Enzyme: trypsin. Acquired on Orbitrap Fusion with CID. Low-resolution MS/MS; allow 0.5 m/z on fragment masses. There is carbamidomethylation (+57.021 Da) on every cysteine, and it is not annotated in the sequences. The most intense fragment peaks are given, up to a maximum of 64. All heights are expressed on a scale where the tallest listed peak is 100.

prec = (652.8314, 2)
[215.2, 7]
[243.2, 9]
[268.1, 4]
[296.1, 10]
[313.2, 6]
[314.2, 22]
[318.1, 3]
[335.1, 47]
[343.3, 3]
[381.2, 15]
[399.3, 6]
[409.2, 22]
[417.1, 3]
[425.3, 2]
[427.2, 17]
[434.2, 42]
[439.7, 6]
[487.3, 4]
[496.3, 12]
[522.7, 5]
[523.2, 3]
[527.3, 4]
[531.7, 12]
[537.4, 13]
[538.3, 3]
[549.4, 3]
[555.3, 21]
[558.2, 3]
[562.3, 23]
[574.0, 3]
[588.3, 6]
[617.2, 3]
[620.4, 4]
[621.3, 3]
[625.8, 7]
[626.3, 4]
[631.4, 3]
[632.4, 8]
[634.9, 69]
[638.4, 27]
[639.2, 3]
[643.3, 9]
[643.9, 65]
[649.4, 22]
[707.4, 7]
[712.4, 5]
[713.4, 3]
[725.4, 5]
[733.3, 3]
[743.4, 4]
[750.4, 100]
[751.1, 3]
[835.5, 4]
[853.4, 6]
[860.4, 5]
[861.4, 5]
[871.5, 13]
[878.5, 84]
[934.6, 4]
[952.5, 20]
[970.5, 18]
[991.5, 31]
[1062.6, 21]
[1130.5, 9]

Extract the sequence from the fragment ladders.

The precursor appears at m/z 652.8314 with charge 2+; its neutral mass is 1303.648 Da.

Reading the y ions from the C-terminus, with water plus a proton (19.018) as the start:
y2 335.1: +316.1 = a mass that would fit C(+57.02) + R
y3 434.2: +99.1 = V
y4 562.3: +128.1 = K/Q
y5 649.4: +87.1 = S
y6 750.4: +101.0 = T
y7 878.5: +128.1 = K/Q
y8 991.5: +113.0 = L/I
y9 1062.6: +71.1 = A
Difference between MH+ and the last y ion: 242.1 = a mass that would fit E + L/I, or K/Q + N

b ladder from the N-terminus, baseline proton = 1.007:
b2 243.2: +242.2 = a mass that would fit E + L/I, or K/Q + N
b3 314.2: +71.0 = A
b4 427.2: +113.0 = L/I
b5 555.3: +128.1 = K/Q
b7 743.4: +188.1 = a mass that would fit G + M, or S + T
b8 871.5: +128.1 = K/Q
b9 970.5: +99.0 = V
b10 1130.5: +160.0 = C(+57.02)
Remaining mass between the last b ion and MH+ - H2O: 156.1 = R

These steps get as far as [242.2 Da]AL(K/Q)TS(K/Q)VCR, leaving the gaps open. Leu and Ile weigh the same, so both are written L.

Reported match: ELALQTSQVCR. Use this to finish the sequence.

242.2 = EL (calculated 242.127)
Its calculated mass is 1303.655 Da, and the precursor gives 1303.648.

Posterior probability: 99%
Labelled peaks:
215.2  a2
243.2  b2
296.1  b3-H2O
314.2  b3
318.1  y2-NH3
335.1  y2
399.3  a4
409.2  b4-H2O
417.1  y3-NH3
427.2  b4
434.2  y3
496.3  y8++
531.7  y9++
537.4  b5-H2O
555.3  b5
562.3  y4
631.4  y5-H2O
632.4  y5-NH3
638.4  b6-H2O
639.2  b6-H2O isotope
643.9  p-H2O++
649.4  y5
725.4  b7-H2O
733.3  y6-NH3
743.4  b7
750.4  y6
853.4  b8-H2O
860.4  y7-H2O
861.4  y7-NH3
871.5  b8
878.5  y7
952.5  b9-H2O
970.5  b9
991.5  y8
1062.6  y9
1130.5  b10